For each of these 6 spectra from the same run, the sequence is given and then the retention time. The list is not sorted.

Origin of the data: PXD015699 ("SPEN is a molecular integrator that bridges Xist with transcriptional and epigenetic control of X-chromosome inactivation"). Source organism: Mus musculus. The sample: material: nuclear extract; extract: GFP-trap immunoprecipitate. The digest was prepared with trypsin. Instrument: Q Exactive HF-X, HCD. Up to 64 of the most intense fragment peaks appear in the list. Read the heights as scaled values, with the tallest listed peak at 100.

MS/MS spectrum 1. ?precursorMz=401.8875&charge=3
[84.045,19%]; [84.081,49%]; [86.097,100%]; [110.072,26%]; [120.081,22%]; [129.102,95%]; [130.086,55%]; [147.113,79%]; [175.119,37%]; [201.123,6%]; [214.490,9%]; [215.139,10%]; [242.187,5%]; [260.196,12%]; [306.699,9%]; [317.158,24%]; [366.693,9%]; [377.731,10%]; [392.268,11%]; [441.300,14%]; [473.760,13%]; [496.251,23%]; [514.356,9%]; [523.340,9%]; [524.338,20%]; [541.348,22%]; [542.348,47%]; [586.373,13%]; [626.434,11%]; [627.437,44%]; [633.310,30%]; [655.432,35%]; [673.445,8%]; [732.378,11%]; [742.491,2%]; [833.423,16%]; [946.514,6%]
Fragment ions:
86.097: Imm-L/I
110.072: Imm-H
175.119: y1
317.158: y5++
366.693: y6++
473.760: y8++
496.251: y4
633.310: y5
732.378: y6
833.423: y7
946.514: y8
Possible sequences:
#1 TGVLTVHSYAR | high, 99%
tR = 32.2 min

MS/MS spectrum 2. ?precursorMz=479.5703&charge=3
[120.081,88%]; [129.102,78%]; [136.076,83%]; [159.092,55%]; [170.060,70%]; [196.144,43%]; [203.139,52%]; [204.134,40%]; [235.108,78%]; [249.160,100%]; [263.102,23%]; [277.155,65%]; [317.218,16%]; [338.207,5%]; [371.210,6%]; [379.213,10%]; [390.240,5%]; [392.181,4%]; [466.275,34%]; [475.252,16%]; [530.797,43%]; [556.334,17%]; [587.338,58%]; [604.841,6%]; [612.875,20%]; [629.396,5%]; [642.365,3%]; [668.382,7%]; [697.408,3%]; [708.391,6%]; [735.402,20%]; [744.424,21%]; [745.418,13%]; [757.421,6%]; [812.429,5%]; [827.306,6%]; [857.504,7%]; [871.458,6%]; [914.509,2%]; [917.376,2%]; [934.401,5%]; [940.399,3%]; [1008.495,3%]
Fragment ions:
129.102: y1-H2O
136.076: Imm-Y
159.092: Imm-W
204.134: y2
317.218: y3
708.391: y6
827.306: b6-NH3
871.458: y7
940.399: b7-NH3
Possible sequences:
#1 WNQHYDLYIGK | high, 99%
tR = 49.0 min

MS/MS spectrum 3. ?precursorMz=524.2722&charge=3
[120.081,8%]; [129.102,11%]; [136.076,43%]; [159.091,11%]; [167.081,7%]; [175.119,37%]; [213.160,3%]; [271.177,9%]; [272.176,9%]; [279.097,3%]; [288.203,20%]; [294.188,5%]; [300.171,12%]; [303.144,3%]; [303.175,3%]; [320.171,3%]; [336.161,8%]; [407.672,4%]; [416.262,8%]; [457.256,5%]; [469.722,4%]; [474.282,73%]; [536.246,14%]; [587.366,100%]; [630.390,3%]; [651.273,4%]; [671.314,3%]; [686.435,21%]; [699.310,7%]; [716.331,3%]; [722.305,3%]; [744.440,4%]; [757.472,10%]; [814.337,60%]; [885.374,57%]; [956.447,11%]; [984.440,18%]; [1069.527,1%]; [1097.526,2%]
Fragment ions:
136.076: Imm-Y
159.091: Imm-W
175.119: y1
213.160: int. VL
271.177: y2-NH3
272.176: int. LW-CO
279.097: int. YD
288.203: y2
294.188: y4++
300.171: int. LW
303.144: b2-NH3
320.171: b2
407.672: b6++
457.256: y3-NH3
474.282: y3
536.246: b4
587.366: y4
671.314: a5
686.435: y5
699.310: b5
757.472: y6
814.337: b6
885.374: b7
956.447: a8
984.440: b8
1069.527: a9
1097.526: b9
Possible sequences:
#1 YRDTYDAVLWLR | high, 99%
tR = 65.2 min

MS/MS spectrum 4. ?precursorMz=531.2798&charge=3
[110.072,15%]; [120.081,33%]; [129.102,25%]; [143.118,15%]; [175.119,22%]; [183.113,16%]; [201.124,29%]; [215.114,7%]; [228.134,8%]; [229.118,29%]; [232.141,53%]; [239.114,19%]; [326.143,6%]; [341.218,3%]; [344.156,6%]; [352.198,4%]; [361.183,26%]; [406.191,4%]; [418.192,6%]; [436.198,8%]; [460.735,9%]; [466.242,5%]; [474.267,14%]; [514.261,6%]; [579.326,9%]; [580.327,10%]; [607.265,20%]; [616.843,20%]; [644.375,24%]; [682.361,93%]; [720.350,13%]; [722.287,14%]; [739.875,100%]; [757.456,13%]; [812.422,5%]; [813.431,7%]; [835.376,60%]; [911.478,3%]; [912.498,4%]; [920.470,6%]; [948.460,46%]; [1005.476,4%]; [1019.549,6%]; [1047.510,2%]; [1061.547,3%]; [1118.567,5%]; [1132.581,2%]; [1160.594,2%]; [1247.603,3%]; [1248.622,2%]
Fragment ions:
120.081: Imm-F
175.119: y1
201.124: a2
215.114: y2-NH3
229.118: b2
232.141: y2
344.156: y3-NH3
361.183: y3
418.192: b7++
474.267: y4
514.261: y5-NH3
579.326: y10-H2O++
616.843: y11++
644.375: y6
682.361: y12++
720.350: b6
739.875: y13++
757.456: y7
835.376: b7
920.470: a8
948.460: b8
1019.549: y9
1061.547: b9
1118.567: b10
Possible sequences:
#1 IDMGRFDLIGLEGR | high, 99%
tR = 75.3 min

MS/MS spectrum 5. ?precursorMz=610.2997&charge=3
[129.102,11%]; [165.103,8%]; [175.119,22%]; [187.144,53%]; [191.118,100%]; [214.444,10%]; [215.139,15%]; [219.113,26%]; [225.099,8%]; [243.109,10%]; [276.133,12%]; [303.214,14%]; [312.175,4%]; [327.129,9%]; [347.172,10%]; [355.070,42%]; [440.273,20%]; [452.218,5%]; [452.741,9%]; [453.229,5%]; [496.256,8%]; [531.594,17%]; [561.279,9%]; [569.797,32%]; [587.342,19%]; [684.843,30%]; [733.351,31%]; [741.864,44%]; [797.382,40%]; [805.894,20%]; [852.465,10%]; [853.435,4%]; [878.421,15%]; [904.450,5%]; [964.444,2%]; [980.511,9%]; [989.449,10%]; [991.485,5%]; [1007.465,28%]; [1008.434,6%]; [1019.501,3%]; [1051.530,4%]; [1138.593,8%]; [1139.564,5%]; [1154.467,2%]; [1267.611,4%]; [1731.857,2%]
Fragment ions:
129.102: y1-H2O
191.118: a2
219.113: b2
243.109: int. QN
276.133: int. FQ
303.214: y2
347.172: b3
440.273: y3
561.279: y9-NH3++
569.797: y9++
587.342: y4
684.843: y11++
733.351: y12-NH3++
741.864: y12++
797.382: y13-NH3++
805.894: y13++
852.465: y6
980.511: y7
1138.593: y9
Possible sequences:
#1 AFQNTESAQQHFHRK | high, 99%
tR = 21.9 min

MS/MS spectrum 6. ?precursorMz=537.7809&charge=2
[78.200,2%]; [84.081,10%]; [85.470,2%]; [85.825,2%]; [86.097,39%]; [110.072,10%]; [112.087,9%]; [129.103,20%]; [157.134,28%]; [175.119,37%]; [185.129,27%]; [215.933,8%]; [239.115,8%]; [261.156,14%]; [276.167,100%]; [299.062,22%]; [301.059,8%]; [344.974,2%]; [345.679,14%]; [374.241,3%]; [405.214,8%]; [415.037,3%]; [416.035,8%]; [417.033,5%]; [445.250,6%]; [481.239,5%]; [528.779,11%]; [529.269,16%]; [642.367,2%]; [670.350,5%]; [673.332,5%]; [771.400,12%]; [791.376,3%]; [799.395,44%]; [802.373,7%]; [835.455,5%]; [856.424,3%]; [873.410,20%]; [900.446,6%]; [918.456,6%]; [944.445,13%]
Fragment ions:
86.097: Imm-L/I
112.087: Imm-R-NH3
157.134: a2
175.119: y1
185.129: b2
276.167: y2
345.679: y5++
405.214: y3
481.239: y8++
528.779: parent-H2O++
529.269: parent-NH3++
670.350: b6
673.332: y5-NH3
771.400: a7
799.395: b7
802.373: y6-NH3
873.410: y7-NH3
900.446: b8
944.445: y8-NH3
Possible sequences:
#1 LAAEREETR | high, 99%
tR = 17.6 min